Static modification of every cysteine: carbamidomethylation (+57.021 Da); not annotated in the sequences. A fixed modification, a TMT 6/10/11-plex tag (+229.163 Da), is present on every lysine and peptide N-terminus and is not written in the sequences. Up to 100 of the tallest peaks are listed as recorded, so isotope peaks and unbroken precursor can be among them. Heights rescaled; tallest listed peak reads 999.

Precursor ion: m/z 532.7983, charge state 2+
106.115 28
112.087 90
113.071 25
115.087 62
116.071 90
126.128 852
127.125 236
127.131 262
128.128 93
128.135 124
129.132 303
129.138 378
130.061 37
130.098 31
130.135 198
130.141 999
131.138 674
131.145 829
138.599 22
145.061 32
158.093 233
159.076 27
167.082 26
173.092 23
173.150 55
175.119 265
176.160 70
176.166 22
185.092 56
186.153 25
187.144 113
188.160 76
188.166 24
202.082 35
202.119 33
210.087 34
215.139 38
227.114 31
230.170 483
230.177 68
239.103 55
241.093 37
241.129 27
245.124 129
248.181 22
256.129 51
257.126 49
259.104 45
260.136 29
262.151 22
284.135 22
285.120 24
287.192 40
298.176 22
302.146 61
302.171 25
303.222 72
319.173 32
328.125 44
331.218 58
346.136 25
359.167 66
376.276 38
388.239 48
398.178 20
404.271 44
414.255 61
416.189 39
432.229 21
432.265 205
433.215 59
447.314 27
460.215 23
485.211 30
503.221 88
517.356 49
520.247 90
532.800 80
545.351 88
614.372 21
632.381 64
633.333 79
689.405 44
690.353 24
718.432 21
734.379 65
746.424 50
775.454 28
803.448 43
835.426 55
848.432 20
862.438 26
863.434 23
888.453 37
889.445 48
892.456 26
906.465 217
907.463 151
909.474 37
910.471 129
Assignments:
ion	m/z
y(1) +R	175.119
y(2) +S	262.151
y(3) +G	319.173
y(5) +GG	433.215
y(6) +S	520.247
y(7) +I	633.333
y(8) +T	734.379
b(1) +T	331.218
b(2) +T	432.265
b(3) +I	545.351
b(4) +S	632.381
b(5) +G	689.405
b(6) +G	746.424
b(7) +G	803.448
y(1)-NH3	158.093
y(2)-NH3	245.124
y(3)-NH3	302.146
y(4)-NH3	359.167
y(5)-NH3	416.189
y(6)-NH3	503.221
b(2)-H2O	414.255
b(4)-H2O	614.372
a(1)	303.222
a(2)	404.271
a(3)	517.356
a(6)	718.432
a(7)	775.454
p 2+	532.800
internal SGG	202.082
internal SGGG	259.104
internal TIS	302.171
Imm-R-NH3	112.087
cleaved tag	230.170
tag reporter	126.128
tag reporter	127.125
tag reporter	127.131
tag reporter	128.128
tag reporter	128.135
tag reporter	129.132
tag reporter	129.138
tag reporter	130.135
tag reporter	130.141
tag reporter	131.138
tag reporter	131.145
Leading candidate: TTISGGGSR
Match probability: 99%
PTMs: only the fixed ones
Chemical formula: C40[13C]4H78N13[15N]O16
Theoretical neutral mass: 1063.5825 Da
Precursor mass error: -0.4 ppm
Share of listed intensity explained: 76%
Cleavages seen: 8 of 8
Protein: Keratin, type II cytoskeletal 1 (KRT1, P04264)
Residues: 510-518
Taxon: Homo sapiens

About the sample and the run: The biological source of the sample is Drosophila melanogaster. Recorded for this sample: material: whole embryos; time: 3-5 h after egg laying (post-MZT); extract: iPOND streptavidin pull-down of EdU-labelled nascent chromatin; multiplexed conditions: EdU pulse and thymidine chase replicates. Protein digestion was performed with trypsin. Fragmentation was carried out by HCD.